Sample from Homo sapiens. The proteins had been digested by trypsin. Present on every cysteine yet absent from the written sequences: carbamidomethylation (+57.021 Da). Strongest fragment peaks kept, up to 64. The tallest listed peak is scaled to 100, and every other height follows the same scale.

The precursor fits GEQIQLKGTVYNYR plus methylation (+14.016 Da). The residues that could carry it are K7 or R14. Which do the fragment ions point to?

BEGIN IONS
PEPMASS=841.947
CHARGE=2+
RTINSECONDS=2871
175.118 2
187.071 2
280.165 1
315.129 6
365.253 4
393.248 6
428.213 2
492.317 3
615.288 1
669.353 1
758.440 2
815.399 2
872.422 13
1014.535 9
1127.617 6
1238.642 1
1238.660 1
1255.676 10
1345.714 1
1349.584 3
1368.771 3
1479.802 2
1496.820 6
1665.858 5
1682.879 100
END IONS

The peptide is GEQIQLK[Methyl]GTVYNYR, with the modification on K7. The signal assigned to y1 at 175.118, y6 at 815.399 and y7 at 872.422 is compatible with K7 and not with R14.

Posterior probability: 90%
Fragment annotation: y1 = 175.12, b2 = 187.07, b3 = 315.13, b4 = 428.21, y4 = 615.29, b6 = 669.35, y6 = 815.40, y7 = 872.42, y8 = 1014.54, y9 = 1127.62, y10-NH3 = 1238.66, y10 = 1255.68, b12 = 1345.71, y11 = 1368.77, y12-NH3 = 1479.80, y12 = 1496.82, precursor = 1682.88